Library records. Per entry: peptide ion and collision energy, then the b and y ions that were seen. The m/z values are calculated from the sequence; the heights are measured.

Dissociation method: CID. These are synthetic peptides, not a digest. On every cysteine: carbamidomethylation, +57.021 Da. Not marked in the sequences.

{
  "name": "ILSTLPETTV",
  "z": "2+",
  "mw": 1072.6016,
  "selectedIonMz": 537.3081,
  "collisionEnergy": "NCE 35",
  "peak_mz": [219.1339, 227.1754, 314.2074, 320.1816, 415.2551, 449.2242, 528.3392, 546.2770, 625.3920, 659.3610, 754.4345, 760.4087, 847.4407, 855.4822, 956.5299, 960.5248],
  "int": [1, 3, 1, 1, 5, 1, 100, 56, 1, 2, 1, 1, 3, 2, 4, 1],
  "annotation": ["y2", "b2", "b3", "y3", "b4", "y4", "b5", "y5", "b6", "y6", "b7", "y7", "y8", "b8", "b9", "y9"]
}

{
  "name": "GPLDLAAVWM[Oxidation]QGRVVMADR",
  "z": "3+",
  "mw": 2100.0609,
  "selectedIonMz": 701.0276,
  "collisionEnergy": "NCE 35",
  "peak_mz": [268.1656, 290.1459, 296.1496, 361.1830, 383.1925, 452.2451, 492.2235, 496.2766, 516.2744, 567.3137, 589.7921, 591.2919, 638.3508, 682.8317, 690.3604, 706.3612, 732.3660, 737.4192, 755.8954, 767.8845, 803.4031, 805.4296, 846.4614, 859.9451, 870.9498, 903.4829, 906.4684, 917.4586, 923.4985, 963.9819, 974.0006, 1022.5270, 1031.5415, 1070.5339, 1178.5769, 1198.5925, 1255.6140, 1534.7617],
  "int": [4, 1, 2, 1, 13, 1, 3, 16, 3, 12, 14, 12, 12, 73, 4, 2, 42, 10, 4, 39, 100, 4, 3, 28, 6, 3, 3, 69, 8, 7, 30, 1, 1, 4, 1, 10, 3, 1],
  "annotation": ["b3", "y2", "y5++", "y3", "b4", "y8++", "y4", "b5", "y9++", "b6", "y10++", "y5", "b7", "y11++", "y6", "b13++", "y12++", "b8", "b14++", "y13++", "y14++", "b15++", "y7", "y15++", "b16++", "y8", "b17++", "y16++", "b9", "b18++", "y17++", "y18++", "y9", "b10", "y10", "b11", "b12", "y13"]
}

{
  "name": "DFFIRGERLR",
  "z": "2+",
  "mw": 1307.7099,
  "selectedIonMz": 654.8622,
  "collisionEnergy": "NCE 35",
  "peak_mz": [263.1026, 288.2030, 315.6877, 340.1818, 393.7383, 410.1711, 433.2138, 444.3041, 450.2803, 511.2643, 523.2551, 523.8145, 567.8063, 573.3467, 597.3488, 630.3682, 679.3562, 736.3777, 786.4693, 865.4203, 899.5533, 1021.5214, 1046.6218, 1134.6055],
  "int": [3, 5, 1, 1, 1, 4, 1, 8, 1, 7, 2, 5, 48, 1, 100, 8, 7, 2, 1, 15, 1, 3, 1, 4],
  "annotation": ["b2", "y2", "y5++", "b5++", "y6++", "b3", "b7++", "y3", "y7++", "b8++", "b4", "y8++", "b9++", "y4", "y9++", "y5", "b5", "b6", "y6", "b7", "y7", "b8", "y8", "b9"]
}

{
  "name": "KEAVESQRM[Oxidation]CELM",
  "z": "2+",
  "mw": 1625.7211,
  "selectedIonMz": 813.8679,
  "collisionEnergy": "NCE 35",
  "peak_mz": [258.1448, 263.1424, 329.1819, 392.1850, 428.1797, 428.2504, 492.2090, 538.2637, 552.2156, 557.2930, 600.2463, 618.2790, 644.3250, 682.8003, 685.2991, 699.2510, 739.3423, 749.8204, 772.3835, 855.3522, 928.4847, 983.4107, 1070.4427, 1075.5200, 1199.4854, 1235.5507, 1298.5537, 1364.5933, 1369.5908, 1477.6774, 1498.6334],
  "int": [5, 5, 3, 1, 8, 8, 1, 2, 4, 12, 1, 8, 6, 66, 4, 9, 100, 11, 22, 12, 11, 9, 38, 6, 30, 4, 9, 1, 17, 1, 10],
  "annotation": ["b2", "y2", "b3", "y3", "y6++", "b4", "y7++", "b9++", "y4", "b5", "y9++", "b10++", "b6", "b11++", "y11++", "y5", "b12++", "y12++", "b7", "y6", "b8", "y7", "y8", "b9", "y9", "b10", "y10", "b11", "y11", "b12", "y12"]
}

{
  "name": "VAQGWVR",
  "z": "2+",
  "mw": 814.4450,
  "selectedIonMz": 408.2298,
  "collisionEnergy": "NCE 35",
  "peak_mz": [171.1128, 175.1190, 259.1477, 274.1874, 299.1714, 323.1770, 356.1928, 358.6956, 460.2667, 517.2881, 542.2722, 641.3406, 645.3467, 716.3839],
  "int": [40, 15, 1, 11, 33, 100, 8, 11, 13, 96, 5, 8, 97, 15],
  "annotation": ["b2", "y1", "y4++", "y2", "b3", "y5++", "b4", "y6++", "y3", "y4", "b5", "b6", "y5", "y6"]
}